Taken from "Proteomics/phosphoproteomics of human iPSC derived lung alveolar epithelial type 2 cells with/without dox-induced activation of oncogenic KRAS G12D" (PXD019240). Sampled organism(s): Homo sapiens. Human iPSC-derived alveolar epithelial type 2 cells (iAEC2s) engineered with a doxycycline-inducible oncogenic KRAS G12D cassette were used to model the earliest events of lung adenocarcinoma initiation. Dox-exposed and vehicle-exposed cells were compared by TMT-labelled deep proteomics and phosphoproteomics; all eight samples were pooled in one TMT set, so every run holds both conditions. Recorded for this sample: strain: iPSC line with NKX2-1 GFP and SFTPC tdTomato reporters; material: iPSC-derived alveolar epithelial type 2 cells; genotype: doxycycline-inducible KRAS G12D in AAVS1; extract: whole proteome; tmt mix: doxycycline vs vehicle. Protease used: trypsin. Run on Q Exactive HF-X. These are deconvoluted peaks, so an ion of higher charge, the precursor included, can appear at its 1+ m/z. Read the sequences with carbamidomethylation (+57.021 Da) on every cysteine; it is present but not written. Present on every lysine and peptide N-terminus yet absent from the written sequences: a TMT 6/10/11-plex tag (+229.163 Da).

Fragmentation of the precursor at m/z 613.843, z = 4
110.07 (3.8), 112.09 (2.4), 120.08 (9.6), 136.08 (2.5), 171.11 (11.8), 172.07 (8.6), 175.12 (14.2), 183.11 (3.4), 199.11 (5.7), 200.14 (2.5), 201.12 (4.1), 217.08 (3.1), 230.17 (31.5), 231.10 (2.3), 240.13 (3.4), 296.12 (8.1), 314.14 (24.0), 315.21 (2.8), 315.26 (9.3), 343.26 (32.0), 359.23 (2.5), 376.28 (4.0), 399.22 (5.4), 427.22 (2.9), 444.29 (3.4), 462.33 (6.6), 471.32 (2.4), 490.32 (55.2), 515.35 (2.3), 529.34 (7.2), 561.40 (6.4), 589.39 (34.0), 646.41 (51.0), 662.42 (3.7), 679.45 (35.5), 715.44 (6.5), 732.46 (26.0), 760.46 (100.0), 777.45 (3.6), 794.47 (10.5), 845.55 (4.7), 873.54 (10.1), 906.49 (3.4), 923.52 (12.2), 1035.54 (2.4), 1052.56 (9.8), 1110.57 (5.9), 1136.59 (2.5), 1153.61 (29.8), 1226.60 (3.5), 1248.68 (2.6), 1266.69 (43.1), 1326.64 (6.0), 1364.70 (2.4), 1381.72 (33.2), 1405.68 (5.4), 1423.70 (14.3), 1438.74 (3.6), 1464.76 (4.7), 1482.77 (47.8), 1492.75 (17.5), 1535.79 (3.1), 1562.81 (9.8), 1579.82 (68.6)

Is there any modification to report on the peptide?
No, none to report.

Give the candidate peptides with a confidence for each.
  LFVGNLPTDITEEDFKR (prob. 99%)

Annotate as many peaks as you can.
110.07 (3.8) n/a, 112.09 (2.4) imm. R-NH3, 120.08 (9.6) imm. F, 136.08 (2.5) n/a, 171.11 (11.8) internal PT-CO, 172.07 (8.6) internal GN, 175.12 (14.2) y1, 183.11 (3.4) n/a, 199.11 (5.7) internal PT, 200.14 (2.5) n/a, 201.12 (4.1) n/a, 217.08 (3.1) internal TD, 230.17 (31.5) whole tag, 231.10 (2.3) internal TE, 240.13 (3.4) n/a, 296.12 (8.1) internal PTD-H2O, 314.14 (24.0) internal PTD, 315.21 (2.8) n/a, 315.26 (9.3) a1, 343.26 (32.0) b1, 359.23 (2.5) n/a, 376.28 (4.0) n/a, 399.22 (5.4) n/a, 427.22 (2.9) internal LPTD, 444.29 (3.4) n/a, 462.33 (6.6) a2, 471.32 (2.4) n/a, 490.32 (55.2) b2, 515.35 (2.3) y2-NH3, 529.34 (7.2) n/a, 561.40 (6.4) a3, 589.39 (34.0) b3, 646.41 (51.0) b4, 662.42 (3.7) y3-NH3, 679.45 (35.5) y3, 715.44 (6.5) n/a, 732.46 (26.0) a5, 760.46 (100.0) b5, 777.45 (3.6) y4-NH3, 794.47 (10.5) y4, 845.55 (4.7) a6, 873.54 (10.1) b6, 906.49 (3.4) y5-NH3, 923.52 (12.2) y5, 1035.54 (2.4) y6-NH3, 1052.56 (9.8) y6, 1110.57 (5.9) n/a, 1136.59 (2.5) y7-NH3, 1153.61 (29.8) y7, 1226.60 (3.5) n/a, 1248.68 (2.6) y8-H2O, 1266.69 (43.1) y8, 1326.64 (6.0) n/a, 1364.70 (2.4) y9-NH3, 1381.72 (33.2) y9, 1405.68 (5.4) n/a, 1423.70 (14.3) n/a, 1438.74 (3.6) n/a, 1464.76 (4.7) y10-H2O, 1482.77 (47.8) y10, 1492.75 (17.5) n/a, 1535.79 (3.1) n/a, 1562.81 (9.8) n/a, 1579.82 (68.6) y11

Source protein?
Paraspeckle component 1 (PSPC1, Q8WXF1), residues 84 to 100.

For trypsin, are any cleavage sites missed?
Cleavage did not occur after K16; the total is 1.

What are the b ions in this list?
b1, b2, b3, b4, b5 and b6.

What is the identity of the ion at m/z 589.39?
m/z 589.39 is b3: the first 3 residues (LFV), charge 1+.